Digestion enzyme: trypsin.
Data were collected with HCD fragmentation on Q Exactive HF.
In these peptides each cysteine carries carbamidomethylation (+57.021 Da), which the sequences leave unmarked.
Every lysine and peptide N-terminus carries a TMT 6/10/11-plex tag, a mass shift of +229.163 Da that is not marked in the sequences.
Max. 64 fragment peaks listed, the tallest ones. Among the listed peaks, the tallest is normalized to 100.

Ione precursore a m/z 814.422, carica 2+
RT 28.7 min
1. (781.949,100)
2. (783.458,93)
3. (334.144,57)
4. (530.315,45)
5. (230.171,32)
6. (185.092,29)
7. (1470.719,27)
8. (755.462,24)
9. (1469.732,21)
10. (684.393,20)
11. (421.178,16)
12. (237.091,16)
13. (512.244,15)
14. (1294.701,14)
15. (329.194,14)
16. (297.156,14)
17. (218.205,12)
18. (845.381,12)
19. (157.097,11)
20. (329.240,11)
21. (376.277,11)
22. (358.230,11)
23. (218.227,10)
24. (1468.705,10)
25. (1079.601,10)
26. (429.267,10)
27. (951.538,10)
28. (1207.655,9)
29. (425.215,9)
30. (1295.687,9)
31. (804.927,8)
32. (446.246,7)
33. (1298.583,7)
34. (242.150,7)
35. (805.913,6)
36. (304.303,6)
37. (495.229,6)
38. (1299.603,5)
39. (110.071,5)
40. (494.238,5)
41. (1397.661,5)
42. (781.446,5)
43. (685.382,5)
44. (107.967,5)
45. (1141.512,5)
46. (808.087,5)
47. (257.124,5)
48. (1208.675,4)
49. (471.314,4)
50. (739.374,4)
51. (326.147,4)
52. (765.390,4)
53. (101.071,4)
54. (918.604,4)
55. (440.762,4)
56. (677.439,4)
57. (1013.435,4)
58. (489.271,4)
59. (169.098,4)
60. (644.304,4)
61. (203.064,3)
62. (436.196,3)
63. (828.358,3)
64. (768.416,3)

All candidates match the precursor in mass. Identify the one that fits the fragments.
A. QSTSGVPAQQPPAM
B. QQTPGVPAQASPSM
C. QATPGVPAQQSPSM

Chosen: C (QATPGVPAQQSPSM). The b and y ions that match come to 1 for A, 7 for B and 13 for C.

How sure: 99%
Interpreted peaks: immonium Q (101.071); tag ion (230.171); y2 (237.091); int. PAQ (297.156); y3 (334.144); b1 (358.230); y4 (421.178); int. PAQQ (425.215); b2 (429.267); int. PAQQS (512.244); b3 (530.315); b5 (684.393); a6 (755.462); b6 (783.458); parent-NH3²⁺ (805.913); y8-NH3 (828.358); y8 (845.381); b8 (951.538); b9 (1079.601); b10 (1207.655); b11 (1294.701)